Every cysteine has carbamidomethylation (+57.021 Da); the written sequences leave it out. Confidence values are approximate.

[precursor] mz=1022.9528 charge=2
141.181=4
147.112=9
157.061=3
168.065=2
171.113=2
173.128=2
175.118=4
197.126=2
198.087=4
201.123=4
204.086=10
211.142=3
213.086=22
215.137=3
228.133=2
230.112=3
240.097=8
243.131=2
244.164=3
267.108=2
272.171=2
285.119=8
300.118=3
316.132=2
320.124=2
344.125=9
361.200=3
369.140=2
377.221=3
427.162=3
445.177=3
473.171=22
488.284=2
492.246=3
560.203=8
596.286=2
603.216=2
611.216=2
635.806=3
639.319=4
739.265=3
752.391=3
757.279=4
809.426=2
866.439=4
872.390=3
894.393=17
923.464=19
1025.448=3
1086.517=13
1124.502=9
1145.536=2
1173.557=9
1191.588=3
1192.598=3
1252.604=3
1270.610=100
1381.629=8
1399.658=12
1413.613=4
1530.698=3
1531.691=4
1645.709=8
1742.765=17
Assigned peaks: [(147.112, "y1 +K"), (377.221, "y3 +MV"), (492.246, "y4 +D"), (639.319, "y5 +F"), (752.391, "y6 +L"), (809.426, "y7 +G"), (866.439, "y8 +G"), (923.464, "y9 +G"), (1086.517, "y10 +Y"), (1173.557, "y11 +S"), (1270.610, "y12 +P"), (635.806, "y12 2+"), (1399.658, "y13 +E"), (1530.698, "y14 +M"), (1645.709, "y15 +D"), (1742.765, "y16 +P"), (1252.604, "y12-H2O"), (1381.629, "y13-H2O"), (198.087, "b3-H2O"), (285.119, "b4-H2O"), (757.279, "b8-H2O"), (171.113, "internal GL"), (213.086, "internal PD"), (228.133, "internal GGL"), (300.118, "internal SPD"), (344.125, "internal PDM"), (473.171, "internal PDME"), (1531.691, "y14 13C")]
Best hit: GASSPDMEPSYGGGLFDMVK - very strong, 99%
Chemical formula: C88H133N21O31S2
Error: -0.4 ppm
Bonds covered: 15 of 19
From protein: Auxilin (Dnajc6, Q80TZ3)
Taxon: Mus musculus

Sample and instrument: The sample is from Mus musculus. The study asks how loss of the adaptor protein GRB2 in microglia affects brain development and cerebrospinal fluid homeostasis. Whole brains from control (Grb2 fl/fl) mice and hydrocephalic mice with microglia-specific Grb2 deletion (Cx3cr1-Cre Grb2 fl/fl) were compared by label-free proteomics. Recorded for this sample: material: whole brain; genotype: wild type (Grb2 fl/fl control). Protease used: trypsin. Setup: Q Exactive Plus, HCD.